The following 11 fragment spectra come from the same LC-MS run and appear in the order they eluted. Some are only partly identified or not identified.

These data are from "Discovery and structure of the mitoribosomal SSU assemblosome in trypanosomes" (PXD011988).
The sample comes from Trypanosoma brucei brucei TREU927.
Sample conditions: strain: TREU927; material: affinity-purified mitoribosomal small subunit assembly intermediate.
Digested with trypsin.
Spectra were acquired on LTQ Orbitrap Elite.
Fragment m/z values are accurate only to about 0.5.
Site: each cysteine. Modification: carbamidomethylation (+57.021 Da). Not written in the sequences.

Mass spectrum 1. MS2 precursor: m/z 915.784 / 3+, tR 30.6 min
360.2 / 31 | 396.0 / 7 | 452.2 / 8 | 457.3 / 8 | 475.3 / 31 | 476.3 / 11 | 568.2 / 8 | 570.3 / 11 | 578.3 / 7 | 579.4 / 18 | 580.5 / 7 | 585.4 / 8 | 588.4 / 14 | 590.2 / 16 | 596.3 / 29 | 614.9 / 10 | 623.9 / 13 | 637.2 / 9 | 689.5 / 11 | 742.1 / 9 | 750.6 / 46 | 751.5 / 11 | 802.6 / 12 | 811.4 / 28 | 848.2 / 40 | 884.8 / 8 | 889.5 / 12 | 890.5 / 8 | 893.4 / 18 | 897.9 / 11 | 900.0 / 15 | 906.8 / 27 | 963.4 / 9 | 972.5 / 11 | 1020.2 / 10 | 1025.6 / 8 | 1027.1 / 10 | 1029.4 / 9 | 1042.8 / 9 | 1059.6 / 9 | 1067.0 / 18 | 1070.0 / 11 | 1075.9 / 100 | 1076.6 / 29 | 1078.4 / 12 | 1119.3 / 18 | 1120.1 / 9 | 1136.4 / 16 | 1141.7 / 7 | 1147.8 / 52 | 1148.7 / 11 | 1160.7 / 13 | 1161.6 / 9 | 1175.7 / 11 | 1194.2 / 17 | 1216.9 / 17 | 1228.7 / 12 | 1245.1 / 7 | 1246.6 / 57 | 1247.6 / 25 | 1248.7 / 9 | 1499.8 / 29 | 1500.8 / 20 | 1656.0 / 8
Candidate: GEQHGSPPVSQAAPELTEQLVDN(+0.98)GKR, probability 0.98
Residues whose order the peaks leave open: G1-Q3, S10-A12, P14-L16, E18-Q19, G24-R26
Fragment annotation: 360.2 is y3; 396.0 is b8²⁺; 452.2 is b4; 457.3 is y4-H2O; 475.3 is y4; 476.3 is y4 M+1; 578.3 is b6-H2O; 588.4 is b12²⁺; 590.2 is y5; 596.3 is b6; 614.9 is b13-H2O²⁺; 623.9 is b13²⁺; 689.5 is y6; 750.6 is y13²⁺; 802.6 is y7; 811.4 is y23³⁺; 889.5 is b9; 890.5 is b9 M+1; 963.4 is b19-H2O²⁺; 972.5 is b19²⁺; 1020.2 is b20-H2O²⁺; 1027.1 is y19²⁺; 1029.4 is b20²⁺; 1059.6 is y9; 1075.9 is y20²⁺; 1078.4 is b21²⁺; 1119.3 is y21²⁺; 1136.4 is b22²⁺; 1147.8 is y22²⁺; 1160.7 is y10; 1161.6 is y10 M+1; 1175.7 is b12; 1246.6 is b13; 1247.6 is b13 M+1; 1499.8 is y13; 1500.8 is y13 M+1

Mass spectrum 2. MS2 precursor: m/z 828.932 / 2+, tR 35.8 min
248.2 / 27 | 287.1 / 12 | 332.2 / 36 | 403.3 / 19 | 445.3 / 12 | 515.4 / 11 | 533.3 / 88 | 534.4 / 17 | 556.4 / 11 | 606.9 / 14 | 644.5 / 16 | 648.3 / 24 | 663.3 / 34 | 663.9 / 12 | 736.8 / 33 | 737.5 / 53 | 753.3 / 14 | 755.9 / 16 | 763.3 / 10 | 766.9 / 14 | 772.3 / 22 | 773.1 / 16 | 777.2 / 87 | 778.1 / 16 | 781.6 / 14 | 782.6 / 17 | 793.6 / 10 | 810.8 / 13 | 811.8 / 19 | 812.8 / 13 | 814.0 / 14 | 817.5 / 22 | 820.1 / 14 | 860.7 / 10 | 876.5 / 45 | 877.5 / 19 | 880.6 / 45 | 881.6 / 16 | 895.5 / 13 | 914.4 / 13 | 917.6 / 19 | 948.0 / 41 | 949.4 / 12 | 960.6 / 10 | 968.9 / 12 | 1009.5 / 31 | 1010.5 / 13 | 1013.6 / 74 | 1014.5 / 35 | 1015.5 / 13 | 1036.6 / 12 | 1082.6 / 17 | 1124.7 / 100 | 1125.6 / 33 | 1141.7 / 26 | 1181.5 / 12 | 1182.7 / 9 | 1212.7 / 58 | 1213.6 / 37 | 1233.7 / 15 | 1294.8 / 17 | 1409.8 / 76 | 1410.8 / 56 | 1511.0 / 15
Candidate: IAFIAQHVEN(+0.98)GLDTK, probability 0.99
Residues whose order the peaks leave open: I1-A2, G11-L12
Fragment annotation: 248.2 is y2; 332.2 is b3; 445.3 is b4; 515.4 is y5-H2O; 533.3 is y5; 534.4 is y5 M+1; 606.9 is y11²⁺; 644.5 is b6; 648.3 is y6; 663.3 is y12²⁺; 736.8 is y13²⁺; 755.9 is b14²⁺; 777.2 is y7; 778.1 is y7 M+1; 781.6 is b7; 820.1 is p-H2O²⁺; 876.5 is y8; 877.5 is y8 M+1; 880.6 is b8; 881.6 is b8 M+1; 1009.5 is b9; 1010.5 is b9 M+1; 1013.6 is y9; 1014.5 is y9 M+1; 1124.7 is b10; 1125.6 is b10 M+1; 1141.7 is y10; 1212.7 is y11; 1213.6 is y11 M+1; 1294.8 is b12; 1409.8 is b13; 1410.8 is b13 M+1

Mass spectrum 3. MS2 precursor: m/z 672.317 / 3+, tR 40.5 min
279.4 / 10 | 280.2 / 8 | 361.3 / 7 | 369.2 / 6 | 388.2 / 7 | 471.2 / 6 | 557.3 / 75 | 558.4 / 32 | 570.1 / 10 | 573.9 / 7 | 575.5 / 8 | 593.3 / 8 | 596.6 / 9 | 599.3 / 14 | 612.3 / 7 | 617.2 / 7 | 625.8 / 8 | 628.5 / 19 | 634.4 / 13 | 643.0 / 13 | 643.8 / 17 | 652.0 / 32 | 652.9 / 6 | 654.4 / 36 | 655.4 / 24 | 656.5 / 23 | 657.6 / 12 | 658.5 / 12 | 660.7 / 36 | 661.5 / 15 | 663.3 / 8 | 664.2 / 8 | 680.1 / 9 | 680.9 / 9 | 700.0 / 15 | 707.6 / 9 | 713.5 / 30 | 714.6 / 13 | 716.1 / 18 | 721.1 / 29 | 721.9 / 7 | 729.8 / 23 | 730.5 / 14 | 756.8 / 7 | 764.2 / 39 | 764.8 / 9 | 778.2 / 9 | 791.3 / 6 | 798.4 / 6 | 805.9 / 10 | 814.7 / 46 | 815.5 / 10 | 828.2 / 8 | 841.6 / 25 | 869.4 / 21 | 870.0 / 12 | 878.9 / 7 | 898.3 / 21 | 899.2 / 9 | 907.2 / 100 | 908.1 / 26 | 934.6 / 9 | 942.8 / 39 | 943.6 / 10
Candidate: MAGQTGAAAETYQGVPVWR and a sodium ion in place of a proton (+21.982 Da), position not fixed by the fragments, probability 0.90
Fragment annotation: 279.4 is y4²⁺; 361.3 is y2; 388.2 is b4; 471.2 is b5-H2O; 557.3 is y4; 558.4 is y4 M+1; 599.3 is b7-H2O; 617.2 is b7; 643.0 is b13-H2O²⁺; 652.0 is b13²⁺; 700.0 is y12²⁺; 713.5 is y6; 714.6 is y6 M+1; 721.1 is b15-H2O²⁺; 764.2 is y14²⁺; 814.7 is y15²⁺; 828.2 is b17²⁺; 841.6 is y7; 907.2 is y17²⁺; 942.8 is y18²⁺

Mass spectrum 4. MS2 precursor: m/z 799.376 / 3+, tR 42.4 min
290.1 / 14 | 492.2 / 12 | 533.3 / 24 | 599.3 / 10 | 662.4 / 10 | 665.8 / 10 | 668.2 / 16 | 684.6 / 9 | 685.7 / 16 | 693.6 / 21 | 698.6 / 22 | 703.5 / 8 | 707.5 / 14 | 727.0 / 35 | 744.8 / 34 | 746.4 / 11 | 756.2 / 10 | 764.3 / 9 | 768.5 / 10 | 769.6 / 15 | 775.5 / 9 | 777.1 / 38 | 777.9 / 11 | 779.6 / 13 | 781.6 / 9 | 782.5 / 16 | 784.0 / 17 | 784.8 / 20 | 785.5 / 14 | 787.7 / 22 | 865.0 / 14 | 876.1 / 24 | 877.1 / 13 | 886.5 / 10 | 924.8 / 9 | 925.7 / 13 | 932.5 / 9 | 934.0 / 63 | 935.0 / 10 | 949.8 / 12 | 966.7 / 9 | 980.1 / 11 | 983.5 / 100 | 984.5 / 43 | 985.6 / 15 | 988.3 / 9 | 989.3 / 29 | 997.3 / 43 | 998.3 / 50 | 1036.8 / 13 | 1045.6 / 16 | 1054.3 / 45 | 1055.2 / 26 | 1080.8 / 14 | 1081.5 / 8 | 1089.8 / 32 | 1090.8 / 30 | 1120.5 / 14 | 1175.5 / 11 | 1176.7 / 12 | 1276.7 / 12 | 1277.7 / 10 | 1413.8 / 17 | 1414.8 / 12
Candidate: AFALQDGGVFFTHPSHEQVMR, carrying a sodium ion in place of a proton (+21.982 Da) at an undetermined site, probability 0.90
Fragment annotation: 290.1 is b3; 533.3 is y4; 662.4 is y5; 668.2 is b6; 698.6 is b13-H2O²⁺; 703.5 is y18³⁺; 707.5 is b13²⁺; 727.0 is y19³⁺; 756.2 is b14²⁺; 764.3 is b8-H2O; 865.0 is y15²⁺; 886.5 is y7; 932.5 is b17²⁺; 983.5 is y8; 984.5 is y8 M+1; 997.3 is y17²⁺; 1054.3 is y18²⁺; 1089.8 is y19²⁺; 1120.5 is y9; 1175.5 is b11; 1276.7 is b12; 1277.7 is b12 M+1; 1413.8 is b13; 1414.8 is b13 M+1

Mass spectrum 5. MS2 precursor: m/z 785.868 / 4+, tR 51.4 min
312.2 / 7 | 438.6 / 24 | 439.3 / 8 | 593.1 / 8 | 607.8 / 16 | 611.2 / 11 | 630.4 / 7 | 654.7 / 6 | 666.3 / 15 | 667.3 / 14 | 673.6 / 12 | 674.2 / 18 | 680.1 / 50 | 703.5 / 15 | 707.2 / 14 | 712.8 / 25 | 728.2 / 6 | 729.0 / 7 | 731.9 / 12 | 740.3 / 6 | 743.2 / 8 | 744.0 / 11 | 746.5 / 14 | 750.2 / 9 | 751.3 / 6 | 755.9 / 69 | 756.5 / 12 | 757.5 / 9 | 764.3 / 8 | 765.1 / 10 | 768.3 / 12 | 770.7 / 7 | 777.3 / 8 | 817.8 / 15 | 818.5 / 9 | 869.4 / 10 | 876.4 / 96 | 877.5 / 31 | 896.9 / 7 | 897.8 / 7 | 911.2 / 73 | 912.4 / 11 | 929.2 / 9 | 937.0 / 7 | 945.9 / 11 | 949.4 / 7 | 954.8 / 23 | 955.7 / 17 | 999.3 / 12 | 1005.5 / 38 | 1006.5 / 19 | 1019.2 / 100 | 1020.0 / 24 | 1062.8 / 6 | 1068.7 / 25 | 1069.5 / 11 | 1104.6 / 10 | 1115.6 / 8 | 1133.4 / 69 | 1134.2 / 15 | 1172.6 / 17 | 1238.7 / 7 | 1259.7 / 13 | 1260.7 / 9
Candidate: THGLPTVDRNELEN(+0.98)GWSEVEPISDGEMK, probability 0.95
Residues whose order the peaks leave open: T1-E13, N14-G15, P21-I22, S23-K28
Fragment annotation: 666.3 is y6; 680.1 is b18³⁺; 731.9 is b13²⁺; 755.9 is b20³⁺; 817.8 is b15²⁺; 876.4 is y8; 877.5 is y8 M+1; 911.2 is b16²⁺; 954.8 is b17²⁺; 1005.5 is y9; 1006.5 is y9 M+1; 1019.2 is b18²⁺; 1068.7 is b19²⁺; 1104.6 is y10; 1133.4 is b20²⁺; 1172.6 is b21-H2O²⁺

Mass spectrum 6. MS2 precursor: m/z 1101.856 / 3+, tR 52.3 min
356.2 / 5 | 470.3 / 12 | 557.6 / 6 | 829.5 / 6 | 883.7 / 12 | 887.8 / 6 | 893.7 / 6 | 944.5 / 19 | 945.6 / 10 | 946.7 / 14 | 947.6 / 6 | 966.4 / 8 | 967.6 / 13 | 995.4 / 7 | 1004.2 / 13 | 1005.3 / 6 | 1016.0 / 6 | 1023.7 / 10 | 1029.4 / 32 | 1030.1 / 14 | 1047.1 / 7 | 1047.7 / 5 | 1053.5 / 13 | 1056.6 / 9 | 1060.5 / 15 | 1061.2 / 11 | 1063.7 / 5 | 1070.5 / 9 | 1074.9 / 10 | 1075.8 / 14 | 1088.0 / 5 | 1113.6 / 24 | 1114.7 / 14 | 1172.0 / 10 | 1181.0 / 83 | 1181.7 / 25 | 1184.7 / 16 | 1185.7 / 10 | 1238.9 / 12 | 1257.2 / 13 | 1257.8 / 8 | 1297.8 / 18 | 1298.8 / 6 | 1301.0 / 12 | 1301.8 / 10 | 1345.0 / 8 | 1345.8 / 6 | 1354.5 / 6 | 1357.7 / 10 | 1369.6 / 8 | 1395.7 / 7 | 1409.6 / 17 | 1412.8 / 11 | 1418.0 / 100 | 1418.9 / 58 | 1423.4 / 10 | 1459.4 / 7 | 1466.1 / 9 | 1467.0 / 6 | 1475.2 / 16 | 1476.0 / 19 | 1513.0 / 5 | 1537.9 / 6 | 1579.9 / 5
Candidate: FAHNPYVDPDGVEVTEVDIAPFNTHEQIK and a sodium ion in place of a proton (+21.982 Da), position not fixed by the fragments, probability 0.40; another sequence or form, probability 0.60
Fragment annotation: 356.2 is b3; 470.3 is b4; 557.6 is y9²⁺; 829.5 is b7; 944.5 is b8; 945.6 is b8 M+1; 946.7 is b17²⁺; 1004.2 is b18²⁺; 1029.4 is y27³⁺; 1060.5 is b19²⁺; 1074.9 is y19²⁺; 1113.6 is y9; 1114.7 is y9 M+1; 1181.0 is y21²⁺; 1184.7 is y10; 1185.7 is y10 M+1; 1297.8 is y11; 1298.8 is y11 M+1; 1369.6 is y24²⁺; 1395.7 is y12-NH3; 1412.8 is y12; 1418.0 is y25²⁺; 1475.2 is y26²⁺

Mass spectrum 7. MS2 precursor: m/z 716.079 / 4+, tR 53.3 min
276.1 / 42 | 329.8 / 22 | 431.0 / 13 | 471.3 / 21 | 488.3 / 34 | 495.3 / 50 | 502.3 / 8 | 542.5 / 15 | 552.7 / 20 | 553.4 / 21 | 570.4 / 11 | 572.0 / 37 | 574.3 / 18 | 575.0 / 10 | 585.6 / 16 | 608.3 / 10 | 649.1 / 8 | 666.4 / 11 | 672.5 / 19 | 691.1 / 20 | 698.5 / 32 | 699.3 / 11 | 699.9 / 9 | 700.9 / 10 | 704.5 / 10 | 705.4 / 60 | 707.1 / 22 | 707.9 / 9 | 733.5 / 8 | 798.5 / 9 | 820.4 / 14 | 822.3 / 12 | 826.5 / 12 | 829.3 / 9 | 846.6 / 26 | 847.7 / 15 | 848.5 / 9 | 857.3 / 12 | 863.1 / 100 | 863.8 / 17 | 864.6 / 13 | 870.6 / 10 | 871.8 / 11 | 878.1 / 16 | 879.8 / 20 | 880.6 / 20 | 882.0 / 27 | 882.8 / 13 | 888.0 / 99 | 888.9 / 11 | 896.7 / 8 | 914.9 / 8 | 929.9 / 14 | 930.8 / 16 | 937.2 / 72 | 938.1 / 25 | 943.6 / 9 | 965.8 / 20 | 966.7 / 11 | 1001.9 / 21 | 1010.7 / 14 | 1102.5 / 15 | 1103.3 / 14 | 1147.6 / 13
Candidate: TVANYVGLINSPEVFDDESDRPETR, carrying a calcium ion in place of two protons (+37.947 Da) at an undetermined site, probability 0.90
Fragment annotation: 276.1 is y2; 329.8 is y5²⁺; 431.0 is y7²⁺; 495.3 is y8²⁺; 502.3 is y4; 705.4 is b7; 733.5 is y12²⁺; 879.8 is b16²⁺; 888.0 is y23³⁺; 937.2 is b17²⁺; 965.8 is y16²⁺; 1102.5 is b20²⁺

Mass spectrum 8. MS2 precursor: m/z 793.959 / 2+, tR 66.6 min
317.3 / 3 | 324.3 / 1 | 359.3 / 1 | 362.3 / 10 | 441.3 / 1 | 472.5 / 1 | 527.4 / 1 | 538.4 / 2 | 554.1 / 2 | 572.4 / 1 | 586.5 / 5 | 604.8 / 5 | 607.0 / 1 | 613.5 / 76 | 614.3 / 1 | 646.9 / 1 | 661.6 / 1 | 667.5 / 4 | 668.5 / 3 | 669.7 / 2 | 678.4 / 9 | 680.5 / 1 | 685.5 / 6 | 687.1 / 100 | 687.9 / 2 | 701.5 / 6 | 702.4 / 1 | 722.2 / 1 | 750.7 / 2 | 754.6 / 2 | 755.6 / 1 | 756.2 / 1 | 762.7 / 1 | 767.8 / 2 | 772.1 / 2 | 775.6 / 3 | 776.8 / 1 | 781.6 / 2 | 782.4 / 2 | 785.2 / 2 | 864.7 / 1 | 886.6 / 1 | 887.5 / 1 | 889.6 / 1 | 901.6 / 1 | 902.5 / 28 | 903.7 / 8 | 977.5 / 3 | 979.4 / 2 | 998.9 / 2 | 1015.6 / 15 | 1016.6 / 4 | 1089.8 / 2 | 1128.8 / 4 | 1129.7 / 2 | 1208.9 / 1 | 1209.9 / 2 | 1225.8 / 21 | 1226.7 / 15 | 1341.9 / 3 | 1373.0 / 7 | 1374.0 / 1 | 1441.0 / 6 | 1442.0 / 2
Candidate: TIFPLINSN(+0.98)NLLVK, probability 0.85; TIFPLINSNN(+0.98)LLVK, probability 0.10
The peaks do not settle the modification site.
Residues whose order the peaks leave open: T1-I2, N7-S8, N10-L12
Fragment annotation, taking the likeliest candidate: 362.3 is b3; 586.5 is y5; 613.5 is y11²⁺; 667.5 is b6-H2O; 678.4 is y12-H2O²⁺ or y12-NH3²⁺; 685.5 is b6; 687.1 is y12²⁺; 701.5 is y6; 702.4 is y6 M+1; 785.2 is p-H2O²⁺; 886.6 is b8; 902.5 is y8; 903.7 is y8 M+1; 1015.6 is y9; 1016.6 is y9 M+1; 1128.8 is y10; 1129.7 is y10 M+1; 1225.8 is y11; 1226.7 is y11 M+1; 1341.9 is b12; 1373.0 is y12; 1374.0 is y12 M+1; 1441.0 is b13; 1442.0 is b13 M+1

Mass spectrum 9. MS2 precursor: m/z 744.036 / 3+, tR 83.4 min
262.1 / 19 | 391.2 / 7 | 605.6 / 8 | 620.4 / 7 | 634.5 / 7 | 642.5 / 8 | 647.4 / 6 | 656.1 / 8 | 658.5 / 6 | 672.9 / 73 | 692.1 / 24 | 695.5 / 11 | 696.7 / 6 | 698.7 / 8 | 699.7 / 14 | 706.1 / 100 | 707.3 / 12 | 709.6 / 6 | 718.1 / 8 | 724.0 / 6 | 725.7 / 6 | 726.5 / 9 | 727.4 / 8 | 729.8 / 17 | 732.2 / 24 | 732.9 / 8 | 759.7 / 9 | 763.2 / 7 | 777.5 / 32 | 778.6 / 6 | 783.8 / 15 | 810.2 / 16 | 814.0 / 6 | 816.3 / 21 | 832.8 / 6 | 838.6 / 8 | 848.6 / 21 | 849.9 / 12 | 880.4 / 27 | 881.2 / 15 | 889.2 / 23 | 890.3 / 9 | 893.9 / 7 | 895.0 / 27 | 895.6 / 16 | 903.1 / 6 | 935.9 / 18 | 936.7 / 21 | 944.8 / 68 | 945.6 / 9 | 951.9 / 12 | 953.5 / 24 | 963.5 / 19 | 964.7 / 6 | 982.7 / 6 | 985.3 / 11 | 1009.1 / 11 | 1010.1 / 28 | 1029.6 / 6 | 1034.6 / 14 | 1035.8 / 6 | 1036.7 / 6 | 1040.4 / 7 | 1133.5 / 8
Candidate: unidentified

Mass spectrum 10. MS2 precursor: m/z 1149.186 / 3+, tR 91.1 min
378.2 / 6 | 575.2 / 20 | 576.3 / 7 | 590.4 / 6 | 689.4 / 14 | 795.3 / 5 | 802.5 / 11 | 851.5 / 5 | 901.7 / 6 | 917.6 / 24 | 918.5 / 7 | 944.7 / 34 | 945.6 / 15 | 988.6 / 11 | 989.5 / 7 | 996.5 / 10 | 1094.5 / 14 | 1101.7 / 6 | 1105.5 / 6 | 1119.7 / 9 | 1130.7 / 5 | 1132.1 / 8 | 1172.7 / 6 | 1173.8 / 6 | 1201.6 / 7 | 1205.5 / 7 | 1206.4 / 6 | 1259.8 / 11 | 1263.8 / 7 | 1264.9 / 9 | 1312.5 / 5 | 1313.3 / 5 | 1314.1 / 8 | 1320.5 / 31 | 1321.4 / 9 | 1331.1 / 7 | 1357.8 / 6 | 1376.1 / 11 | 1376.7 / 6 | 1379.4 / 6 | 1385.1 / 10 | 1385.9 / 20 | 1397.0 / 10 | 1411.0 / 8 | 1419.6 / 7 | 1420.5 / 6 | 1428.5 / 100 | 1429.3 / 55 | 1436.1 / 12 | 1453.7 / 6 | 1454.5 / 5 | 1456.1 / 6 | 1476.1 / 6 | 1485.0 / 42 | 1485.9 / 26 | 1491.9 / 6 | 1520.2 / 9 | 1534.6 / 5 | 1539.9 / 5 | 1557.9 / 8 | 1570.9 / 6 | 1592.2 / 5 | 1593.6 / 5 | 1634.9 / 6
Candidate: none found

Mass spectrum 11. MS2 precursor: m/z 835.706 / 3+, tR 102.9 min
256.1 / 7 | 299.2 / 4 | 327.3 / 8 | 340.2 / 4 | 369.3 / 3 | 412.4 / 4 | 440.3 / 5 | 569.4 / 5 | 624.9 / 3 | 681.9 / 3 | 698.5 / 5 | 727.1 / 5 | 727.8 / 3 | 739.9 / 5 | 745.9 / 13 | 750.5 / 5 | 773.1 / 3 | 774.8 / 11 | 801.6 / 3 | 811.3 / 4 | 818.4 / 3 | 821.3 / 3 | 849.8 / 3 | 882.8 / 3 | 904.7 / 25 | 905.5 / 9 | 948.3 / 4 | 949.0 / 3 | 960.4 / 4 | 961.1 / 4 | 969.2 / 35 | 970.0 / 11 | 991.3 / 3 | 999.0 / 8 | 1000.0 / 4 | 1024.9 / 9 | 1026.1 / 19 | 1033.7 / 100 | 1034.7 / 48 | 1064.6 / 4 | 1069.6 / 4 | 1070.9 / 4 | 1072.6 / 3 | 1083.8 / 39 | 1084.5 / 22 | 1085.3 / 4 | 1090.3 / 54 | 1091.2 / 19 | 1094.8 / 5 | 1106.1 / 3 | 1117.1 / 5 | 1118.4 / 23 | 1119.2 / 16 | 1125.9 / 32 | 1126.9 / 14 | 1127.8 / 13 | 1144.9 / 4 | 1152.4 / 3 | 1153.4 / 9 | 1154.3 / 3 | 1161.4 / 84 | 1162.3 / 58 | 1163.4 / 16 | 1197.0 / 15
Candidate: unidentified